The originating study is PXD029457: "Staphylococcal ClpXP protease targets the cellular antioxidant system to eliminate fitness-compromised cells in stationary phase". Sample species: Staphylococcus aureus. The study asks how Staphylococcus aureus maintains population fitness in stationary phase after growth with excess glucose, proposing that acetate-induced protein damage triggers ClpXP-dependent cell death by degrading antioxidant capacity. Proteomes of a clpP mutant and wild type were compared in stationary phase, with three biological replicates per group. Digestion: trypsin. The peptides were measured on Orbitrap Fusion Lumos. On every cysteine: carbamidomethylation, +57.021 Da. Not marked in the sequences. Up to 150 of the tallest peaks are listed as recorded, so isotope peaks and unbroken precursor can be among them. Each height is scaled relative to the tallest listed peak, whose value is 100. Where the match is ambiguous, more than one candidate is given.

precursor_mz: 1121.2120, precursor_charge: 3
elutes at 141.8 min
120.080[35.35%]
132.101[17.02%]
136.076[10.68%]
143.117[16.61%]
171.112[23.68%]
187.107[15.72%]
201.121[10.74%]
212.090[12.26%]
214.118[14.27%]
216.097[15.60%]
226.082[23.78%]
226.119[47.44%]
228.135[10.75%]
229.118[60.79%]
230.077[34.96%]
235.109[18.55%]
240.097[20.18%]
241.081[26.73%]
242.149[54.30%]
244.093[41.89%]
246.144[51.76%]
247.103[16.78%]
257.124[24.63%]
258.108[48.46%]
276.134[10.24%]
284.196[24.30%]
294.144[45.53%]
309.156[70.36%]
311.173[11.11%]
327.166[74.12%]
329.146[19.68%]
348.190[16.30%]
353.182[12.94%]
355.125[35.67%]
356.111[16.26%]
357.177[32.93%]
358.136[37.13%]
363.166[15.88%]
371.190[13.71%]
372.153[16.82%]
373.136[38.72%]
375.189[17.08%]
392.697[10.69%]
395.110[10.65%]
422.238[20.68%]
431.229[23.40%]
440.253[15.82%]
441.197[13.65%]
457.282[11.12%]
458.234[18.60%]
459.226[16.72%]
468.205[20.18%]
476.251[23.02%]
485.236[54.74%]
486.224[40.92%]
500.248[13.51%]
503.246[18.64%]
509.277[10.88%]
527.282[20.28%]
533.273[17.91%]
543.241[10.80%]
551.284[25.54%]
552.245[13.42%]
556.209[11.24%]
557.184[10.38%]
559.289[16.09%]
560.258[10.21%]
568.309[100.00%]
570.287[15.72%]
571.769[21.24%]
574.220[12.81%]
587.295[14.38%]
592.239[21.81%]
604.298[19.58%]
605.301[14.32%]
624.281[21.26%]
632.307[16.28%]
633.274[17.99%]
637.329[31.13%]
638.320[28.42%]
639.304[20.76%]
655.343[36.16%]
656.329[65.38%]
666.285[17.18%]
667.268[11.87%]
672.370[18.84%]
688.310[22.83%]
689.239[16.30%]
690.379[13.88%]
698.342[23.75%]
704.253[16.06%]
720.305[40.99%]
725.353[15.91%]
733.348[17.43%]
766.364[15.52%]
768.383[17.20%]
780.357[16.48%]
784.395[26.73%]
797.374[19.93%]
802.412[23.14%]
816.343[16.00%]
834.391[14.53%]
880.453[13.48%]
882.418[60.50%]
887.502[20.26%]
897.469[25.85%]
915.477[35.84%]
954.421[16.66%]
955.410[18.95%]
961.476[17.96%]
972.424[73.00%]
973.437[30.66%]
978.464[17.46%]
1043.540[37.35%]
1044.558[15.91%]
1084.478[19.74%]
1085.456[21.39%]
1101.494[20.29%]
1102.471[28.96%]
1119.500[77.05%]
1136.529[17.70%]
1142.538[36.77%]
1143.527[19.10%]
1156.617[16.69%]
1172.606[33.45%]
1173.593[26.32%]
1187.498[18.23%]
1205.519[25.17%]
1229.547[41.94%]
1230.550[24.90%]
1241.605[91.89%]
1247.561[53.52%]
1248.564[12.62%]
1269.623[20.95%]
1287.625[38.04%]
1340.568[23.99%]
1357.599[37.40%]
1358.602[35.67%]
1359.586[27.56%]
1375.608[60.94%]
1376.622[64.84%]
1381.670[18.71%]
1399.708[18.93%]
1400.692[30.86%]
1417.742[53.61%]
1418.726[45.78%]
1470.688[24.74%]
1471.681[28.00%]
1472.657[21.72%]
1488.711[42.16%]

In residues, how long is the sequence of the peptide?
29 residues in total.

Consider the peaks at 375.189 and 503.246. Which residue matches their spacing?
Spacing 128.057 -> glutamine (Q), residue mass 128.059.

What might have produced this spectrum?
  GLLDQESNDFQQLVNDQPQTLQSFLQENI - high

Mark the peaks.
120.080,imm F
132.101,y1
143.117,a2
171.112,b2
228.135,y2-H2O
229.118,y2-NH3
246.144,y2
284.196,b3
309.156,PQT-H2O internal
327.166,PQT internal
329.146,VND internal
348.190,SFL internal
353.182,LQE-H2O internal
355.125,DQE-H2O internal
357.177,y3-H2O
358.136,NDQ internal
363.166,QSF internal
371.190,LQE internal
372.153,QEN internal
373.136,DQE internal
375.189,y3
440.253,PQTL internal
476.251,LQSF internal
485.236,y4-H2O
486.224,y4-NH3
503.246,y4
509.277,b5-H2O
527.282,b5
568.309,PQTLQ internal
638.320,b6-H2O
639.304,b6-NH3
655.343,PQTLQS internal
656.329,b6
725.353,b7-H2O
954.421,b9-H2O
955.410,b9-NH3
961.476,y8-NH3
972.424,b9
1101.494,b10-H2O
1102.471,b10-NH3
1119.500,b10
1229.547,b11-H2O
1230.550,b11-H2O M+1
1247.561,b11
1248.564,b11 M+1
1357.599,b12-H2O
1358.602,b12-H2O M+1
1375.608,b12
1376.622,b12 M+1
1399.708,y12-H2O
1400.692,y12-NH3
1417.742,y12
1470.688,b13-H2O
1471.681,b13-NH3
1488.711,b13

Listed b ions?
b2, b3, b5, b6, b9, b10, b11, b12 and b13.

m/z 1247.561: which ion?
Assignment for m/z 1247.561: b11, i.e. the first 11 residues (GLLDQESNDFQ), charge 1+.